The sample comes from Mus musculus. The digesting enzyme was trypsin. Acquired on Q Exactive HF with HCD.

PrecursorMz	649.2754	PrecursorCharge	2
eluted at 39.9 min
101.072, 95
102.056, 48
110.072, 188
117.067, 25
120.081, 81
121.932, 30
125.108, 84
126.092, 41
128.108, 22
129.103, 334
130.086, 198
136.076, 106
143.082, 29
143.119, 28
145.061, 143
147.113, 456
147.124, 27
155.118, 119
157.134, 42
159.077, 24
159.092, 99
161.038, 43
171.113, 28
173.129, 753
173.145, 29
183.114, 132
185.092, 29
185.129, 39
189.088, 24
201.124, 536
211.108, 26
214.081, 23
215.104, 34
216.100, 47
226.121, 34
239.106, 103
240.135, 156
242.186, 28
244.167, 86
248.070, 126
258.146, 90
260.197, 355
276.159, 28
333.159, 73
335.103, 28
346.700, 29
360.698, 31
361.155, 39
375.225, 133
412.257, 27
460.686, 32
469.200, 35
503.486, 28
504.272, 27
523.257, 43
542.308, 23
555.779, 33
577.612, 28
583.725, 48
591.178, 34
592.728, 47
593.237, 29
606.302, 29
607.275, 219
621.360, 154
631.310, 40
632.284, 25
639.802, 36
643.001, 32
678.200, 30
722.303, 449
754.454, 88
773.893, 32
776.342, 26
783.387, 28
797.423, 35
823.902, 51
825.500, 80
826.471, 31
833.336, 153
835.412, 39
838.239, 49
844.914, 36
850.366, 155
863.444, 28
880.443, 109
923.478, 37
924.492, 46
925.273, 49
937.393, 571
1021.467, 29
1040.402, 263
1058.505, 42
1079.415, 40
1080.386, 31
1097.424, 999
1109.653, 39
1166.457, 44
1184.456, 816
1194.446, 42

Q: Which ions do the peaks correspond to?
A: 147.113: y(1) +K, 260.197: y(2) +L, 375.225: y(3) +D, 504.272: y(4) +E, 607.275: y(5) +C, 722.303: y(6) +D, 850.366: y(7) +Q, 937.393: y(8) +S, 469.200: y(8)^2+, 1040.402: y(9) +C, 1097.424: y(10) +G, 1184.456: y(11) +S, 592.728: y(11)^2+, 201.124: b(2) +LS, 258.146: b(3) +G, 361.155: b(4) +C, 129.103: y(1)-H2O, 130.086: y(1)-NH3, 242.186: y(2)-H2O, 833.336: y(7)-NH3, 460.686: y(8)-NH3^2+, 1079.415: y(10)-H2O, 583.725: y(11)-H2O^2+, 183.114: b(2)-H2O, 240.135: b(3)-H2O, 173.129: a(2), 333.159: a(4), 117.067: internal SG-CO, 145.061: internal SG, 161.038: internal GC, 216.100: internal SQ, 248.070: internal SGC, 335.103: internal SGCS, 101.072: Q immonium, 102.056: E immonium

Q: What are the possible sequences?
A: {"LSGCSQDCEDLK": "99%"}

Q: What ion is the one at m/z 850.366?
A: The m/z 850.366 peak is y(7), meaning the last 7 residues (QDCEDLK), charge 1+.

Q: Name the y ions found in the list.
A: y1, y2, y3, y4, y5, y6, y7, y8, y9, y10 and y11.

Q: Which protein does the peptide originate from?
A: Prolow-density lipoprotein receptor-related protein 1 (Lrp1, Q91ZX7), residues 2950 to 2961.